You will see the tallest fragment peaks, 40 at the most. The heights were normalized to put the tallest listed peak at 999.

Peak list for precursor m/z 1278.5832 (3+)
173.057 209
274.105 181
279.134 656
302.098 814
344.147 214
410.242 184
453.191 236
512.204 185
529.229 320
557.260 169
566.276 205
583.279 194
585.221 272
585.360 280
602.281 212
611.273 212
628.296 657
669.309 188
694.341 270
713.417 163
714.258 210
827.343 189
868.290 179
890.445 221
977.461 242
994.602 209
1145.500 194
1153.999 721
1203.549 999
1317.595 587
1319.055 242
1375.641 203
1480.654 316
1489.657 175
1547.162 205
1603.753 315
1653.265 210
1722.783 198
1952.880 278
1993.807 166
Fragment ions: 977.461 -> y8 | 1203.549 -> y10 | 602.281 -> y10^2+ | 1317.595 -> y11 | 1480.654 -> y12 | 1722.783 -> y14 | 1153.999 -> y19^2+ | 173.057 -> b2 | 302.098 -> b3 | 529.229 -> b5 | 628.296 -> b6 | 1145.500 -> y19-NH3^2+ | 512.204 -> b5-NH3 | 611.273 -> b6-NH3 | 274.105 -> a3 | 344.147 -> int(LDD) | 714.258 -> int(PEQDDE)
Match: DGELNVLDDILTEVPEQDDELYNPESEQDKNEK selected as M+1
Assignment confidence: fair
Precursor neutral mass: 3832.728 Da (M+1 peak)

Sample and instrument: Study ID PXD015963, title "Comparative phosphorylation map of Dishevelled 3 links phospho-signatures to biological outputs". Organism of origin: Homo sapiens. Experimental condition: strain: HEK293T; material: cells, anti-FLAG immunoprecipitate (DVL3 gel band); genotype: FLAG-DVL3 overexpression; treatment: CK1ε co-expression; extract: TiO2 phosphopeptide enrichment. Protease: trypsin. Fragment spectra were generated by HCD and measured on LTQ Orbitrap Elite.